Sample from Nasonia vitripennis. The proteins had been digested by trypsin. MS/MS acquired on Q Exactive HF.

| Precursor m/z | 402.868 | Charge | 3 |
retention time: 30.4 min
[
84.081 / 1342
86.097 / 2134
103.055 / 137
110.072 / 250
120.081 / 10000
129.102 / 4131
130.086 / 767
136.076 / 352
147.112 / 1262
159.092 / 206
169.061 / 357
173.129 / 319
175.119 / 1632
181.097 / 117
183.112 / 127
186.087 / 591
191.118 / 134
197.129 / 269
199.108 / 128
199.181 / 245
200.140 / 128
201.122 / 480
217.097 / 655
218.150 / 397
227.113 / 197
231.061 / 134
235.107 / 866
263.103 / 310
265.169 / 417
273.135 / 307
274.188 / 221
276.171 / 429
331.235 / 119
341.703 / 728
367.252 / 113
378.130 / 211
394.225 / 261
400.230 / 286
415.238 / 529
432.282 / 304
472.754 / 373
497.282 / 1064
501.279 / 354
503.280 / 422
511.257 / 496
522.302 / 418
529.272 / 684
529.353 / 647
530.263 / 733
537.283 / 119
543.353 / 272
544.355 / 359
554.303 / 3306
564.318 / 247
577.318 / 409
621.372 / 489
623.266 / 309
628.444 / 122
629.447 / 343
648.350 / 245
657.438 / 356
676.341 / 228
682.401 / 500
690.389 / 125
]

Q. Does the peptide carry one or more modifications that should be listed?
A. No reportable modification.

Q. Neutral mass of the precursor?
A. Multiplying (m/z − 1.00728) by 3 gives a neutral mass of 1205.582 Da.

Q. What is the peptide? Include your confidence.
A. FDDFKGPGPAR
Reliability: high

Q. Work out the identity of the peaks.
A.
immonium K-NH3	84.081
immonium F	120.081
y1	175.119
internal DD	231.061
a2	235.107
b2	263.103
internal FK	276.171
y7++	341.703
b3	378.130
y4	400.230
y8++	415.238
y9++	472.754
y5	497.282
y10++	530.263
y6-NH3	537.283
y6	554.303
y7	682.401